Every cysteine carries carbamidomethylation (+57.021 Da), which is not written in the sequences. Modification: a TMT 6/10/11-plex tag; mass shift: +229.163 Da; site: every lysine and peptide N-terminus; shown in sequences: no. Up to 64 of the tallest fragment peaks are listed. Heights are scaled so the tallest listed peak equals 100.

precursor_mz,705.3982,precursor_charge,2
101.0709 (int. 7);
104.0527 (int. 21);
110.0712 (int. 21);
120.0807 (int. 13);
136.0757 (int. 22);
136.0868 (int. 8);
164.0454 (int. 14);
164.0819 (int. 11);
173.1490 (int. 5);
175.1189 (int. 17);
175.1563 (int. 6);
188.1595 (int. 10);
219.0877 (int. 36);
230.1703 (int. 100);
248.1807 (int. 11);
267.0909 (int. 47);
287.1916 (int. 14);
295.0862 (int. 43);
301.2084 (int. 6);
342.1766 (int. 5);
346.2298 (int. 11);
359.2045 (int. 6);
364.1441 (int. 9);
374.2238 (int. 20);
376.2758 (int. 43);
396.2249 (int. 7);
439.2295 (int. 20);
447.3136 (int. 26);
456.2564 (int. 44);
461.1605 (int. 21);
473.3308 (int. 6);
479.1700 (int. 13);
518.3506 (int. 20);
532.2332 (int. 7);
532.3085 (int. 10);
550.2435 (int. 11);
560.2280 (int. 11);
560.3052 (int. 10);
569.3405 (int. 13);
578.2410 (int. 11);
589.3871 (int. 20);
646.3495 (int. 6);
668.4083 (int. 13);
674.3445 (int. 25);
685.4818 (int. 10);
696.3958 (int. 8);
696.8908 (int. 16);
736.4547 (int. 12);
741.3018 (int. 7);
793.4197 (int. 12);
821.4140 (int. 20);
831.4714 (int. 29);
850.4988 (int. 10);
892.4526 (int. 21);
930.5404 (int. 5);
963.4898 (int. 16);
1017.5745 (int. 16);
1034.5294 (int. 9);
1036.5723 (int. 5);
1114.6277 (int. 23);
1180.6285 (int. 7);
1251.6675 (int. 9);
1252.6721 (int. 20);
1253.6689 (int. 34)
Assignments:
y_1 +K	376.2758
y_2 +A	447.3136
y_3 +A	518.3506
y_4 +A	589.3871
y_5 +F	736.4547
y_6 +N	850.4988
y_7 +W	1036.5723
b_1 +G	287.1916
b_2 +S	374.2238
b_3 +W	560.3052
b_4 +N	674.3445
b_5 +F	821.4140
b_6 +A	892.4526
b_7 +A	963.4898
b_8 +A	1034.5294
a_2	346.2298
a_3	532.3085
a_4	646.3495
a_5	793.4197
prec-H2O 2+	696.3958
prec-NH3 2+	696.8908
imm F	120.0807
whole tag	230.1703
Putative peptide: GSWNFAAAK
Conf.: confident, 99%
Molecular formula: C60[13C]8H102N14[15N]2O16
Monoisotopic mass: 1408.7869 Da
Mass error: -3.6 ppm
Cleavages seen: 8 of 8
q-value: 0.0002
Species: Canis lupus
Observed mass: 1408.782 Da

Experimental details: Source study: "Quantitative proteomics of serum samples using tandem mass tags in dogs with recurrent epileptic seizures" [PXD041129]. The sample is from Canis lupus. Serum proteins reduced, alkylated, acetone precipitated, trypsin digested, TMT six-plex labeled, combined with internal standard pool; nanoLC C18 120 min gradient, Q Exactive Plus DDA Top8. Conditions of this sample: material: serum. Protein cleavage by trypsin.